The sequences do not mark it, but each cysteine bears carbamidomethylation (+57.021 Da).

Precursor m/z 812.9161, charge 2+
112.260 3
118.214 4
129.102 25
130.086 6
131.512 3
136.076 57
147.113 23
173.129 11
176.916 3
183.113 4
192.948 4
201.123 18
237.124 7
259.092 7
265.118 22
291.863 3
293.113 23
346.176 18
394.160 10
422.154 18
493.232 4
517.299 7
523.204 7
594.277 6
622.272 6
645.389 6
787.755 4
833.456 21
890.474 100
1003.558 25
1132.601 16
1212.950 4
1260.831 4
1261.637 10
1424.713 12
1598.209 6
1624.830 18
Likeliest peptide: VTYEEIGGMKEQIK
Confidence: confident
Not ruled out: none
Precursor mass error: -0.1 ppm; Cleavages seen: 9 of 13; Protein match: AAA family ATPase, CDC48 subfamily (cdc48-1, A0A060HGR4); Location: 184-197; Protein's organism: Nitrososphaera viennensis; Precursor neutral mass: 1623.818 Da
Marked peaks:
y1+ +K 147.113
y4+ +EQI 517.299
y5+ +K 645.389
y7+ +GM 833.456
y8+ +G 890.474
y9+ +I 1003.558
y10+ +E 1132.601
y11+ +E 1261.637
y12+ +Y 1424.713
b2+ +VT 201.123
b4+ +YE 493.232
b5+ +E 622.272
y1-H2O+ 129.102
y1-NH3+ 130.086
b2-H2O+ 183.113
b3-H2O+ 346.176
a2+ 173.129
a5+ 594.277
prec+ 1624.830
int. TY-CO 237.124
int. EE 259.092
int. TY 265.118
int. YE 293.113
int. TYE 394.160
int. YEE 422.154
int. TYEE 523.204
imm. Y 136.076

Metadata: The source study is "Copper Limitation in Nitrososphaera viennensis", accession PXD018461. The analysed material came from Nitrososphaera viennensis EN76. Recorded for this sample: strain: EN76; material: cells; treatment: copper limitation (TETA chelator); time: 13 days; extract: TRIzol protein extract. The protease here was trypsin. Instrument: Q Exactive Plus. Processing: isotope clusters collapsed and converted to charge 1; other peaks left as measured.